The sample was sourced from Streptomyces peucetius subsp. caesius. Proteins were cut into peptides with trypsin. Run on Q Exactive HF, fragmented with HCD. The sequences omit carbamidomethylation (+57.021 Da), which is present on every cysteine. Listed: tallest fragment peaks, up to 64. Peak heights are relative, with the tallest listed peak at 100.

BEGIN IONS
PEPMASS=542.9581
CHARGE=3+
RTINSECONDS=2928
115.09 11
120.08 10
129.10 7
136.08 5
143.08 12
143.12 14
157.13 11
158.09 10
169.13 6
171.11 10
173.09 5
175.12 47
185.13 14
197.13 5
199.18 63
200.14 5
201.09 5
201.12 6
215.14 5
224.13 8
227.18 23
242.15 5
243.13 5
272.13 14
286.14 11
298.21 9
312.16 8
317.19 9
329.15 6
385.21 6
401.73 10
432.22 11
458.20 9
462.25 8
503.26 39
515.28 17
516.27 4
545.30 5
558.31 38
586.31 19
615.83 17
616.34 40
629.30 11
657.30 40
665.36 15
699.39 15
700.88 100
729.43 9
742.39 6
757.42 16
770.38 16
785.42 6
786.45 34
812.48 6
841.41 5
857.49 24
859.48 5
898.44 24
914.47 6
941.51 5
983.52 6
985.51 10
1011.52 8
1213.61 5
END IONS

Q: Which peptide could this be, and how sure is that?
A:
1. DRADQALAGLLAQER: high, 99%

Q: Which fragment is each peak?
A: 175.12: y1; 432.22: y3; 503.26: y4; 616.34: y5; 729.43: y6; 786.45: y7; 857.49: y8; 458.20: b4; 657.30: b6; 329.15: b6++; 770.38: b7; 841.41: b8; 898.44: b9; 1011.52: b10; 158.09: y1-NH3; 385.21: y7-NH3++; 629.30: a6; 742.39: a7; 983.52: a10; 242.15: internal LAG; 298.21: internal LLA
Probable second peptide in the scan: AAELLAGPWR (2+), giving 143.08: b2; 272.13: b3; 515.28: y4; 586.31: y5; 699.39: y6; 812.48: y7